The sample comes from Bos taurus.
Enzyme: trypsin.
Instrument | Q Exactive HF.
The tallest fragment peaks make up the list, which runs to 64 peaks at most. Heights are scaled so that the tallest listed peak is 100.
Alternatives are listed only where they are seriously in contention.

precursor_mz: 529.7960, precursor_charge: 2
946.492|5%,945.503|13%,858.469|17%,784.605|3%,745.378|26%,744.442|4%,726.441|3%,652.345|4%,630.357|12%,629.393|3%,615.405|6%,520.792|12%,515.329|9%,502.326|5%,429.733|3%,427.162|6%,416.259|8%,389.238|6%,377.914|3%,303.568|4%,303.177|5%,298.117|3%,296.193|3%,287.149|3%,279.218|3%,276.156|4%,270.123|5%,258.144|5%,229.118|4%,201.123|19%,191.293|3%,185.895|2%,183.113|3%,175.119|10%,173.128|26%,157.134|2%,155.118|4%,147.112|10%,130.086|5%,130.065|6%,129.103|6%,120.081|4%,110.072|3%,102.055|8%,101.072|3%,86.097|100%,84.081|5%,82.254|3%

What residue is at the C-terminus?
R, arginine.

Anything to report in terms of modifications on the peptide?
Nope.

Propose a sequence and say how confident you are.
#1 LSLDDVLQR | near certain

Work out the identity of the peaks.
86.097 [Imm-L/I], 101.072 [Imm-Q], 173.128 [a2], 175.119 [y1], 183.113 [b2-H2O], 201.123 [b2], 229.118 [int(LD)], 296.193 [b3-H2O], 303.177 [y2], 416.259 [y3], 429.733 [y7^2+], 515.329 [y4], 520.792 [prec-H2O^2+], 630.357 [y5], 745.378 [y6], 858.469 [y7], 945.503 [y8]

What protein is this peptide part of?
Multifunctional protein CAD (CAD, A0AAA9SJJ8), residues 1729 to 1737.

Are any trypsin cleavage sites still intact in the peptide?
No, none.